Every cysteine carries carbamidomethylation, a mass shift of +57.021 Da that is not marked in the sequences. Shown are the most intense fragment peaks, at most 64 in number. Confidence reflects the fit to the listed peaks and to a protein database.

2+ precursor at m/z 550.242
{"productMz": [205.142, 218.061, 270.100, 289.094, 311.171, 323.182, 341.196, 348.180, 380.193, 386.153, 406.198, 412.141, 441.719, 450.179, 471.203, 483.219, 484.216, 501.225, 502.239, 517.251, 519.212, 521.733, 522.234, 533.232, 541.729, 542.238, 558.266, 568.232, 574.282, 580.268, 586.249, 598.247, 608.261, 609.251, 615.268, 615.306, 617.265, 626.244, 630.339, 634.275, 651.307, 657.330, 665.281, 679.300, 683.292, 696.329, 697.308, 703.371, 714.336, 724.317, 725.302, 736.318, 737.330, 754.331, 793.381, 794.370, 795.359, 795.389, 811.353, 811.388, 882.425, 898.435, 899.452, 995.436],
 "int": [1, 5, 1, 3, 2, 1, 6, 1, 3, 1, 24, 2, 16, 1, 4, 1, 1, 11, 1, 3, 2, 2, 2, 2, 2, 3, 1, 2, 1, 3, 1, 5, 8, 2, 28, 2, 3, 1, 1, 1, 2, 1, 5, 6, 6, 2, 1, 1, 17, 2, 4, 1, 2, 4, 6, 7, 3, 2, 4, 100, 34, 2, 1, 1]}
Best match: GCAPVNCHGK
Confidence: high
Other candidates: none found
Modifications: only the fixed ones
Chemical formula: C43H70N16O14S2
Calculated monoisotopic mass: 1098.4699 Da
Bond coverage: 7 of 9
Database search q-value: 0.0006
Neutral mass: 1098.469 Da
Residues the ladder does not order: H8-K10
Fragment matches: 218.061 is b2, 289.094 is b3, 311.171 is int PVN, 323.182 is y3-H2O, 341.196 is y3, 386.153 is b4, 406.198 is y7++, 412.141 is int NCH, 441.719 is y8++, 471.203 is int PVNC, 501.225 is y4, 521.733 is y9++, 541.729 is precursor-NH3++, 598.247 is y5-NH3, 608.261 is int PVNCH, 615.268 is y5, 665.281 is int PVNCHG, 697.308 is y6-NH3, 714.336 is y6, 794.370 is y7-NH3, 811.388 is y7, 882.425 is y8

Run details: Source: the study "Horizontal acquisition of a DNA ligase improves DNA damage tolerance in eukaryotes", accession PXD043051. Organism of origin: Adineta vaga. Recorded for this sample: material: whole animal soluble protein extract. The digesting enzyme was trypsin. MS/MS acquired on timsTOF Pro.